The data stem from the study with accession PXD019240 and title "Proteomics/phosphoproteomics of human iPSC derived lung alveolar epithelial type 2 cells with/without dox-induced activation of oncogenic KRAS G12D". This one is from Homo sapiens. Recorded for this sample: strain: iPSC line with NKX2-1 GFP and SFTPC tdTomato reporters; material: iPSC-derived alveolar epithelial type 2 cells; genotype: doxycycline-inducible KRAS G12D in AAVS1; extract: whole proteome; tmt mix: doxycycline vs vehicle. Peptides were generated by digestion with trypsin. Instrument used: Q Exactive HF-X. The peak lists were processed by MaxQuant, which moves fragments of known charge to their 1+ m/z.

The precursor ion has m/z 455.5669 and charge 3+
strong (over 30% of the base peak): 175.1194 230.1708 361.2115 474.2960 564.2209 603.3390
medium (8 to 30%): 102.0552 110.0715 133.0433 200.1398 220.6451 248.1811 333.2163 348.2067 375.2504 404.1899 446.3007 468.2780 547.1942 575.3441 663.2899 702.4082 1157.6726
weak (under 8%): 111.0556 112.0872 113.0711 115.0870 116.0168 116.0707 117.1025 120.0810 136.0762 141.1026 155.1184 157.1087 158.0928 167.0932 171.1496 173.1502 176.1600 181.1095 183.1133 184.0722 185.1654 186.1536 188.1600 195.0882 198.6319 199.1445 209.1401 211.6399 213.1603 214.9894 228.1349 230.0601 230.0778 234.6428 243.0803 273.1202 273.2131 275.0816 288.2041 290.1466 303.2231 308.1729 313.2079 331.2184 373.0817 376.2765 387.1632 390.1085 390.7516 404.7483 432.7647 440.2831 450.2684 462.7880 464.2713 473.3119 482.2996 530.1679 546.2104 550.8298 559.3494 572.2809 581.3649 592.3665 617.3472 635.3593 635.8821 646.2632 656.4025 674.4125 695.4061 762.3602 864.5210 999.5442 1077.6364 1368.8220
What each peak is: 175.1194 = y_1 +R, 290.1466 = y_2 +D, 404.1899 = y_3 +N, 564.2209 = y_4 +C[+57.0215], 663.2899 = y_5 +V, 762.3602 = y_6 +V, 361.2115 = b_1 +[+229.1629]-M, 474.2960 = b_2 +I, 603.3390 = b_3 +E, 702.4082 = b_4 +V, 157.1087 = y_1-H2O, 158.0928 = y_1-NH3, 273.1202 = y_2-NH3, 387.1632 = y_3-NH3, 546.2104 = y_4-H2O, 547.1942 = y_4-NH3, 646.2632 = y_5-NH3, 333.2163 = a_1, 446.3007 = a_2, 575.3441 = a_3, 674.4125 = a_4, 171.1496 = VV-CO internal, 199.1445 = VV internal, 230.0778 = ND internal, 275.0816 = C[+57.0215]N internal, 390.1085 = C[+57.0215]ND internal, 102.0552 = Imm-E, 112.0872 = Imm-R-NH3, 133.0433 = Imm-C(cam), 230.1708 = cleaved tag
Possible sequences:
1) [+229.1629]-MIEVVC[+57.0215]NDR, 0.99
Modified residues: a TMT 6/10/11-plex tag on the N-terminus and carbamidomethylation on C6
Precursor error: -0.2 ppm
Backbone bonds with an ion: 8 of 8
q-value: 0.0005
Organism: Homo sapiens
Observed mass: 1363.679 Da
Order not shown by the fragments: none